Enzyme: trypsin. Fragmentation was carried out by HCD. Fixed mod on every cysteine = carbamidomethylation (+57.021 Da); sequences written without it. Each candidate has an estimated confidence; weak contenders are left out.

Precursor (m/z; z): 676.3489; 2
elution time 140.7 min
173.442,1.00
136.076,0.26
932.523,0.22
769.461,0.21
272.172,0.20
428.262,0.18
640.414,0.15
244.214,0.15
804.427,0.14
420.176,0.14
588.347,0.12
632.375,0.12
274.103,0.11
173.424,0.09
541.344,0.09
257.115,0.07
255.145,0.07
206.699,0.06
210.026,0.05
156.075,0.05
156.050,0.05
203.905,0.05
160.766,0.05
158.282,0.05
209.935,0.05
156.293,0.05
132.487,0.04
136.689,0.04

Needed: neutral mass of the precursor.
From (m/z − 1.00728) × 2 we get 1350.683 Da.

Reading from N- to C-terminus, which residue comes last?
Arginine [R].

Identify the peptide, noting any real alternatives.
[Acetyl]-VDYYEVLGVPR
Reliability: 99%

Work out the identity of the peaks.
  136.076 Imm-Y
  255.145 y2-NH3
  257.115 b2
  272.172 y2
  420.176 b3
  428.262 y4
  541.344 y5
  640.414 y6
  769.461 y7
  932.523 y8

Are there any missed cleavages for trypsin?
No, none.

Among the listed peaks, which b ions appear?
b2 and b3.

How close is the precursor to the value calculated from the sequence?
The error is +0.9 ppm, given a calculated m/z of 676.3483.